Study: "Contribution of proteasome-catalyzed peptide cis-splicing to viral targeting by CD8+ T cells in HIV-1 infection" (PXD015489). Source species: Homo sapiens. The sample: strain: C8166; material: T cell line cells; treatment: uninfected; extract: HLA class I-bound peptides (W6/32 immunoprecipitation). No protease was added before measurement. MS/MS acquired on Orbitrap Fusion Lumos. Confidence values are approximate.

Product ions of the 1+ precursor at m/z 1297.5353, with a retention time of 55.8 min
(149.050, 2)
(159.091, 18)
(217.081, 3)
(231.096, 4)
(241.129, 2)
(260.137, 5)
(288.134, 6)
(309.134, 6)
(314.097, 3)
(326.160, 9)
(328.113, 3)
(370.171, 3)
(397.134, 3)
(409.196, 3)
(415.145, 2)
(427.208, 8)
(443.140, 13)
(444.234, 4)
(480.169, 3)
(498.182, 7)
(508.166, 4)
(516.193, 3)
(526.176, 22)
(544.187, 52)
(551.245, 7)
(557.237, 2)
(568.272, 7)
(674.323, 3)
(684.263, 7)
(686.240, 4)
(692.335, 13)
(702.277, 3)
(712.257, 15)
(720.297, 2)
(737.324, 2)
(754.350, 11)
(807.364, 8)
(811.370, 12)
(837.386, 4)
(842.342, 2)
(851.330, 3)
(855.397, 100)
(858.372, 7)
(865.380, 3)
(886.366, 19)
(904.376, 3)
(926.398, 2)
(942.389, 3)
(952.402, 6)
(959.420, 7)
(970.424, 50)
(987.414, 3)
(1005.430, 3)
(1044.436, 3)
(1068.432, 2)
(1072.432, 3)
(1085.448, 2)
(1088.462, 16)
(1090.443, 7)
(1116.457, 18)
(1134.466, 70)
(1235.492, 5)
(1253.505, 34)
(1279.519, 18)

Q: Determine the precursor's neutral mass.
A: A neutral mass of 1296.528 Da follows from (m/z − 1.00728) × 1.

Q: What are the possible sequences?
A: [-17.0265]-QTDDTWRTEY
Estimated probability: 0.99

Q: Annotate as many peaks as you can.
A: 568.27 is y4 | 754.35 is y5 | 855.40 is y6 | 970.42 is y7 | 1085.45 is y8 | 328.11 is b3 | 443.14 is b4 | 544.19 is b5 | 886.37 is b7 | 987.41 is b8 | 1116.46 is b9 | 737.32 is y5-NH3 | 837.39 is y6-H2O | 1068.43 is y8-NH3 | 526.18 is b5-H2O | 712.26 is b6-H2O | 415.15 is a4 | 516.19 is a5 | 858.37 is a7 | 959.42 is a8 | 1088.46 is a9 | 1279.52 is p-H2O | 217.08 is int TD | 231.10 is int TE | 260.14 is int TW-CO | 288.13 is int TW | 444.23 is int TWR | 159.09 is imm(W)

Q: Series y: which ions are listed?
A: y4, y5, y6, y7 and y8.

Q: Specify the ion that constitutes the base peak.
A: For m/z 855.397, the assignment is y6: the last 6 residues (TWRTEY), charge 1+.

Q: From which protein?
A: Zinc finger MYM-type protein 2 (ZMYM2, Q9UBW7), residues 873 to 882.

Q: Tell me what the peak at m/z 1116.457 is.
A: The peak at m/z 1116.457 comes from b9, that is, the first 9 residues (QTDDTWRTE), charge 1+.